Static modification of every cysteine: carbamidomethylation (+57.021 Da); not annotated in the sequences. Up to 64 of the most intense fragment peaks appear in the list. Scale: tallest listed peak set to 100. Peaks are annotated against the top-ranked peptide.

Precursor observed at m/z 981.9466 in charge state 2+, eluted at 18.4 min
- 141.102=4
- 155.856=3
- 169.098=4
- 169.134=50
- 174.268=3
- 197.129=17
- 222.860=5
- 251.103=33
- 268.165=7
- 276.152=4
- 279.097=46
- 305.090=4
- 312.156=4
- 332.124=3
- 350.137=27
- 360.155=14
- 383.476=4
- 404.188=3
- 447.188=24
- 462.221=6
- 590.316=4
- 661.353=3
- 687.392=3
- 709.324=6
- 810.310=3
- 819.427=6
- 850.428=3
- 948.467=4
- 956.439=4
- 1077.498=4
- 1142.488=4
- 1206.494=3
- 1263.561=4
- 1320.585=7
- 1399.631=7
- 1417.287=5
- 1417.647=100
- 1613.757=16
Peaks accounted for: 276.152 [y2 +EK]; 462.221 [y4 +GE]; 590.316 [y5 +K]; 661.353 [y6 +A]; 819.427 [y8 +GT]; 948.467 [y9 +E]; 1077.498 [y10 +E]; 1263.561 [y12 +GE]; 1320.585 [y13 +G]; 1417.647 [y14 +P]; 709.324 [y14++]; 1613.757 [y16 +PV]; 279.097 [b2 +DY]; 350.137 [b3 +A]; 447.188 [b4 +P]; 1399.631 [y14-H2O]; 332.124 [b3-H2O]; 251.103 [a2]; 141.102 [internal AP-CO]; 169.098 [internal AP]; 169.134 [internal PV-CO]; 197.129 [internal PV]; 268.165 [internal APV]
Likeliest peptide: DYAPVPGGEEEGTAKGEEK
Probability: 0.90
Competing matches: none found
Monoisotopic mass: 1961.8854 Da; Error: -3.5 ppm; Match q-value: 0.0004; Source protein: SHSP domain-containing protein (SMACR_05679, A0A8S8ZEY1); Residues: 115-133; Species: Sordaria macrospora; Neutral mass: 1961.879 Da

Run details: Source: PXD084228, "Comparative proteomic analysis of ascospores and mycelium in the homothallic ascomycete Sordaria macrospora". The sample analysed here came from Sordaria macrospora. Protein cleavage by trypsin. The mass spectrometer used was Q Exactive HF, with HCD as the fragmentation method.